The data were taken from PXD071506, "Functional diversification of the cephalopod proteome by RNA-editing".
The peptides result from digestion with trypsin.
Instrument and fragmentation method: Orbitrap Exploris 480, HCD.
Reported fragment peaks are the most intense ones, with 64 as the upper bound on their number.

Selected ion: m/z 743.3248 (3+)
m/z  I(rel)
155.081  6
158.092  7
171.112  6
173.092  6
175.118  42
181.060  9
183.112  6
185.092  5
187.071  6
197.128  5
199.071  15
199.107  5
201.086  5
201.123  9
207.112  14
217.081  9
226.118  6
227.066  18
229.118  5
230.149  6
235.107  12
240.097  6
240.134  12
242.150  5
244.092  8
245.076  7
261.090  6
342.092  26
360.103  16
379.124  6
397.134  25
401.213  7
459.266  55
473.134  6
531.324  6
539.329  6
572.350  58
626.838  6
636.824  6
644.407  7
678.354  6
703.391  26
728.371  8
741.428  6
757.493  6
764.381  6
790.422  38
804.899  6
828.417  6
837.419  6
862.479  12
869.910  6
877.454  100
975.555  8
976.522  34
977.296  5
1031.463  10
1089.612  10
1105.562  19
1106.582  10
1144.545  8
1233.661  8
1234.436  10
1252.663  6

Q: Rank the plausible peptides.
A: EDDMENNM[Oxidation]KEVSSMIGNLR
Confidence in the match: 98%
Could also be: none found

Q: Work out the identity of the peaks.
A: 158.092 (y1-NH3), 171.112 (int IG), 175.118 (y1), 201.123 (int EV-CO), 217.081 (a2), 227.066 (b2-H2O), 229.118 (int EV), 244.092 (int EN), 245.076 (b2), 261.090 (int ME), 342.092 (b3-H2O), 360.103 (b3), 459.266 (y4), 473.134 (b4-H2O), 572.350 (y5), 703.391 (y6), 790.422 (y7), 804.899 (y14²⁺), 877.454 (y8), 976.522 (y9), 977.296 (b8-H2O), 1105.562 (y10), 1233.661 (y11), 1234.436 (b10-H2O)

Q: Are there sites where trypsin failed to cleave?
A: 1 in total, after K9.

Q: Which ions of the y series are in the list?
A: y1, y4, y5, y6, y7, y8, y9, y10, y11 and y14.